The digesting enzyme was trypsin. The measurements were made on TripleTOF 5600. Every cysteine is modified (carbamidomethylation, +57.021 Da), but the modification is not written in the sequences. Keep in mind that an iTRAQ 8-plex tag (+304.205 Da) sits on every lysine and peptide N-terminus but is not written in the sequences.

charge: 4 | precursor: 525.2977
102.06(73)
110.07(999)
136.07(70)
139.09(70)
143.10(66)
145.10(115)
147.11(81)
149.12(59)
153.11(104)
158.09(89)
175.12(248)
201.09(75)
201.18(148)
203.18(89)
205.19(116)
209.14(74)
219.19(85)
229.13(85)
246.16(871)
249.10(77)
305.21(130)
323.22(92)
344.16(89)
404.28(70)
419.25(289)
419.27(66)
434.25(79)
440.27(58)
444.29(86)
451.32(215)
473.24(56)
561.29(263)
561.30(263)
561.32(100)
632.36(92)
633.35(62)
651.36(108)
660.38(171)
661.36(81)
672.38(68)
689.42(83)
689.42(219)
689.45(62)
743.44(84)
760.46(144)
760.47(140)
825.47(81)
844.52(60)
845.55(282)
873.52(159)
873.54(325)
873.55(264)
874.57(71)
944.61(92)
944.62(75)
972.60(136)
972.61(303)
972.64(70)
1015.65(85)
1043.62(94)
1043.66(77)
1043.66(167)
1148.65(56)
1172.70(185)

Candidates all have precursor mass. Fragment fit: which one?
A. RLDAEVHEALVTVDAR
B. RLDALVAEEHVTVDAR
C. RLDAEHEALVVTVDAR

Select B (RLDALVAEEHVTVDAR).

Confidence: probable
Identified fragments: y_1 175.12; y_2 246.16; y_5 561.30; y_6 660.38; b_3 689.42; b_4 760.46; b_5 873.54; b_6 972.61; b_7 1043.66; b_8 1172.70; b_9 2+ 651.36; y_1-NH3 158.09; y_2-NH3 229.13; y_3-NH3 344.16; b_4-NH3 743.44; a_5 845.55; a_6 944.62; internal-AE 201.09; immonium H 110.07